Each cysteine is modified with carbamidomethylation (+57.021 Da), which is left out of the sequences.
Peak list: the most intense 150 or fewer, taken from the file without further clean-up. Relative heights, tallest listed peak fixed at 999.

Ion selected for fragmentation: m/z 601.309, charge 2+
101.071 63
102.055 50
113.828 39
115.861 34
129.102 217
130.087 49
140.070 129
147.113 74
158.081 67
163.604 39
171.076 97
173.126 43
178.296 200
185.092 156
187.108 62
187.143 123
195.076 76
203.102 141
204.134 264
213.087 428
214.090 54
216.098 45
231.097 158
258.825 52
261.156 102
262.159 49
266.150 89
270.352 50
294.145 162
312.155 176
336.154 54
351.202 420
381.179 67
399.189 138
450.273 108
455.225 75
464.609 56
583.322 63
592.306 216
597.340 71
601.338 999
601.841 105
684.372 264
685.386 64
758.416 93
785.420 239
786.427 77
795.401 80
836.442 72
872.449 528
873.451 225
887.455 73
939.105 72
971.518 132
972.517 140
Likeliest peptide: ETVSTSFVFGK, probability 0.99
Theoretical neutral mass: 1200.6027 Da
Share of listed intensity explained: 56%
Bond coverage: 9 of 10
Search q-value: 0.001
Taxon: Xenopus laevis
Measured neutral mass: 1200.603 Da
Order not shown by the fragments: E1-T2
Annotated peaks: 102.06 a1, 129.10 y1-H2O, 130.09 y1-NH3, 147.11 y1, 187.11 y2-NH3, 203.10 a2, 204.13 y2, 213.09 b2-H2O, 214.09 b2-H2O iso1, 231.10 b2, 312.16 b3-H2O, 336.15 int TSF, 351.20 y3, 399.19 b4-H2O, 450.27 y4, 592.31 prec-H2O^2+, 597.34 y5, 684.37 y6, 785.42 y7, 786.43 y7 iso1, 872.45 y8, 873.45 y8 iso1, 971.52 y9, 972.52 y9 iso1

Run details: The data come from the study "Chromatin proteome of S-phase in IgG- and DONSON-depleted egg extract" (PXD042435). Sample: Xenopus laevis. The enzyme used for digestion was trypsin. Mass spectrometer: Orbitrap Fusion Lumos.